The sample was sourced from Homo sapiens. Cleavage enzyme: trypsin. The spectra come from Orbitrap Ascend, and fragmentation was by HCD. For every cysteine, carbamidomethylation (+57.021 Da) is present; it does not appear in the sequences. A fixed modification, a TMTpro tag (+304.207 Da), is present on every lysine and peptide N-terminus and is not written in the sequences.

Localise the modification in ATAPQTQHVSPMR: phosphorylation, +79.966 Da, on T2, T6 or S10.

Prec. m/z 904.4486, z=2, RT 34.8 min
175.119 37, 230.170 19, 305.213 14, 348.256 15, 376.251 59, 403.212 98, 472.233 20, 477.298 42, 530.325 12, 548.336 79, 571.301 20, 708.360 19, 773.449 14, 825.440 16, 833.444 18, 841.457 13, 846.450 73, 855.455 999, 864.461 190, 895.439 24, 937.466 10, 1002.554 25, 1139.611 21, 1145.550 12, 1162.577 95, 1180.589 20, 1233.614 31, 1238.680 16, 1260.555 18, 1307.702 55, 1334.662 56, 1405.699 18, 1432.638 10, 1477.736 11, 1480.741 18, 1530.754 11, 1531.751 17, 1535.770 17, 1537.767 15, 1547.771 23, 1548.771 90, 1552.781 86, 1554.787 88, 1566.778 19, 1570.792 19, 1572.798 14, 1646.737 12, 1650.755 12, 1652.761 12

Putting the modification on S10 matches b7 at 1002.554, b8 at 1139.611 and b9 at 1238.680; putting it on T6 does not. Evidence: b2 at 477.298, b3 at 548.336 and b7 at 1002.554. Fits S10. Does not fit T2. Localized to S10: ATAPQTQHVS[+79.9663]PMR.

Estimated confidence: secure
Labelled peaks:
ion	m/z
y1	175.119
tag ion	305.213
a1	348.256
b1	376.251
y3	403.212
y4-98	472.233
b2	477.298
b3-18	530.325
b3	548.336
y5-98	571.301
y6-98	708.360
b5	773.449
parent-98^2+	855.455
parent-18^2+	895.439
y8-98	937.466
b7	1002.554
b8	1139.611
y10-98	1162.577
y11-98	1233.614
b9	1238.680
y10	1260.555
b10-98	1307.702
y12-98	1334.662
y12	1432.638